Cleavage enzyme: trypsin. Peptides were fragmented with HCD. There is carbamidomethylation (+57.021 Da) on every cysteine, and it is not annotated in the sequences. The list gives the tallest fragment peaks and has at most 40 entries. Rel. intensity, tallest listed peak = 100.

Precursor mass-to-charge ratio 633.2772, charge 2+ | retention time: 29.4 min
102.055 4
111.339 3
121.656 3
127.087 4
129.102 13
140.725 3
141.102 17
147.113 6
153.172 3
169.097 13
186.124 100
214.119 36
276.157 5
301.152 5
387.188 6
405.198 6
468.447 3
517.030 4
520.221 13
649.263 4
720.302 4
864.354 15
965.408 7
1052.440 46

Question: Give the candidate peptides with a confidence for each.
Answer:
1) NVSTGSAEN[+0.9840]EEK (prob. 99%)

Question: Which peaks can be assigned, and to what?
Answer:
ion	m/z
Imm-E	102.055
y1-H2O+	129.102
y1+	147.113
a2+	186.124
b2+	214.119
y2+	276.157
b3+	301.152
y3-H2O+	387.188
y3+	405.198
y4+	520.221
y5+	649.263
y6+	720.302
y8+	864.354
y9+	965.408
y10+	1052.440

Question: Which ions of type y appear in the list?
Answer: y1, y2, y3, y4, y5, y6, y8, y9 and y10.

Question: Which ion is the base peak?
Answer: The peak at m/z 186.124 belongs to a2+, i.e. the first 2 residues (NV), charge 1+, minus CO.

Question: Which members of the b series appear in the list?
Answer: b2 and b3.

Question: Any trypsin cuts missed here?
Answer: None.